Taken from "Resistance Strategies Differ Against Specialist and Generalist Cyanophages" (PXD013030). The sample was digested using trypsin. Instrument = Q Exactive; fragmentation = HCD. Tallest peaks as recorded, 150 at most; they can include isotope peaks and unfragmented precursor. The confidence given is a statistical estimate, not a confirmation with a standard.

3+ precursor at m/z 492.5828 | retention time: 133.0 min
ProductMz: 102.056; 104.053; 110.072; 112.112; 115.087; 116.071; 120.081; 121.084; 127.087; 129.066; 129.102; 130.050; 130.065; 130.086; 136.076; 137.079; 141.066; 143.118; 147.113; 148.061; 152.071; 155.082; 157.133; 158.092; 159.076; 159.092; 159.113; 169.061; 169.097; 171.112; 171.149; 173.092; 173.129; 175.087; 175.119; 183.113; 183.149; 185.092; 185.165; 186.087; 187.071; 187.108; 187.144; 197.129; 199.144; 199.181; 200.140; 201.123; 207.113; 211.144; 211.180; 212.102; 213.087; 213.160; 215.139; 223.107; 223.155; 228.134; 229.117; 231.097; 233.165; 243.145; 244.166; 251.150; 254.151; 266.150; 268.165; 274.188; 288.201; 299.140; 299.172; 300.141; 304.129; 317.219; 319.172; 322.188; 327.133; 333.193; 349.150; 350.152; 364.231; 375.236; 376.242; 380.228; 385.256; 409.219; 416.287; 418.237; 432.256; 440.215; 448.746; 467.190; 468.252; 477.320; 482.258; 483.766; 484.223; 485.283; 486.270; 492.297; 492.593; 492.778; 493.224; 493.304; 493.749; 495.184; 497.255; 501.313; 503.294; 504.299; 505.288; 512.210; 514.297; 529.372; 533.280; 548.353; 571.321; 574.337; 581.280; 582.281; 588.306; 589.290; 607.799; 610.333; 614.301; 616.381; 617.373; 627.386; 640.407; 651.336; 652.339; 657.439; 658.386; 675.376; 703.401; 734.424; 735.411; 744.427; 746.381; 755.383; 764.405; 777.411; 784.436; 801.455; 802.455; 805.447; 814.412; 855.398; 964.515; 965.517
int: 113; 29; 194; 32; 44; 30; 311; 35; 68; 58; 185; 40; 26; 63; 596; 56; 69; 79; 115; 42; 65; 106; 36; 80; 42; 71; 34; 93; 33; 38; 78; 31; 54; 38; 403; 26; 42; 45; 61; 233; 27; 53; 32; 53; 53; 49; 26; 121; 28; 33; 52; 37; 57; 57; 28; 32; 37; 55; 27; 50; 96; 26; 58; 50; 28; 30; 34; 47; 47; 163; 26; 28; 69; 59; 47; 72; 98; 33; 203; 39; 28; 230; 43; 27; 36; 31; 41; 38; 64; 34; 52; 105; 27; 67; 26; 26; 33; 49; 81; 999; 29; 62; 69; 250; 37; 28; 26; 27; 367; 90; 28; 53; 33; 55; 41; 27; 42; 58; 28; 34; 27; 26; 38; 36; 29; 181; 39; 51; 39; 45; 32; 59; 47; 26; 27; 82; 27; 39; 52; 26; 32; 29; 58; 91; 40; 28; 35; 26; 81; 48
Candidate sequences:
#1 ANYYYGQLQTVR: confident, 99%
Modifications: none
Molecular formula: C67H98N18O20
Error: +4.1 ppm
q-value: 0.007
Observed mass: 1474.727 Da
Peak labels: [(136.076, "Imm-Y"), (137.079, "Imm-Y isotope"), (158.092, "a2"), (169.061, "b2-NH3"), (175.119, "y1"), (186.087, "b2"), (243.145, "y4-H2O++"), (274.188, "y2"), (299.172, "internal-GQL"), (349.150, "b3"), (350.152, "b3 isotope"), (375.236, "y3"), (376.242, "y3 isotope"), (485.283, "y4-H2O"), (486.270, "y4-NH3"), (495.184, "b4-NH3"), (503.294, "y4"), (504.299, "y4 isotope"), (512.210, "b4"), (616.381, "y5"), (744.427, "y6"), (784.436, "y7-NH3"), (801.455, "y7"), (802.455, "y7 isotope"), (964.515, "y8"), (965.517, "y8 isotope")]